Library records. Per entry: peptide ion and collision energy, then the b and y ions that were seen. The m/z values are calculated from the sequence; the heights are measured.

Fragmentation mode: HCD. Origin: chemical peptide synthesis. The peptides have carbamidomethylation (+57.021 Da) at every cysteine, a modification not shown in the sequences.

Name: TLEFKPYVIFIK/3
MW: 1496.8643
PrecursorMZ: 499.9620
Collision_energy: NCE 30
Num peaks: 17
147.113 22 y1
215.139 38 b2
260.197 12 y2
344.182 2 b3
407.265 16 y3
440.271 11 y7^2
504.318 18 y8^2
520.349 13 y4
577.852 8 y9^2
619.418 7 y5
642.374 30 y10^2
698.916 15 y11^2
782.481 8 y6
879.534 100 y7
978.529 1 b8
1007.629 8 y8
1154.697 2 y9

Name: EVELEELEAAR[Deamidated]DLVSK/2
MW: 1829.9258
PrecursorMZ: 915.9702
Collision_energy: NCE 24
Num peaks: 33
147.113 14 y1
229.118 19 b2
234.145 100 y2
333.213 44 y3
358.161 55 b3
446.297 16 y4
471.245 29 b4
561.324 55 y5
600.288 41 b5
680.851 2 y12^2
718.409 48 y6
729.330 50 b6
737.393 8 y13^2
749.867 1 b13^2
789.446 68 y7
801.915 13 y14^2
842.414 49 b7
842.917 1 b15^2
860.484 85 y8
971.457 40 b8
989.526 86 y9
1042.494 35 b9
1102.610 44 y10
1113.531 26 b10
1231.653 44 y11
1270.616 4 b11
1360.695 33 y12
1385.643 4 b12
1473.780 13 y13
1498.727 8 b13
1597.796 10 b14
1602.822 4 y14
1684.828 1 b15

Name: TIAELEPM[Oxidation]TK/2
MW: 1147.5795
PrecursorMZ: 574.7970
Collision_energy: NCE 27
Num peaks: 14
147.113 1 y1
215.139 56 b2
286.176 14 b3
367.691 1 y6^2
415.219 10 b4
467.731 4 y8^2
492.249 39 y4
524.273 1 y9^2
528.303 2 b5
621.291 15 y5
657.345 1 b6
734.375 25 y6
863.418 19 y7
934.455 100 y8

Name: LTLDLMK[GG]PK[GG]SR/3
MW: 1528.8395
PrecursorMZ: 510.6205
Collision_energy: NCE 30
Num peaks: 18
175.119 4 y1
215.139 23 b2
262.151 5 y2
301.174 11 y4^2
422.243 14 y5^2
443.250 6 b4
487.764 9 y6^2
504.289 4 y3
544.306 13 y7^2
601.342 100 y4
601.819 14 y8^2
658.361 17 y9^2
687.375 2 b6
708.885 12 y10^2
843.480 20 y5
974.520 10 y6
1087.604 3 y7
1202.631 2 y8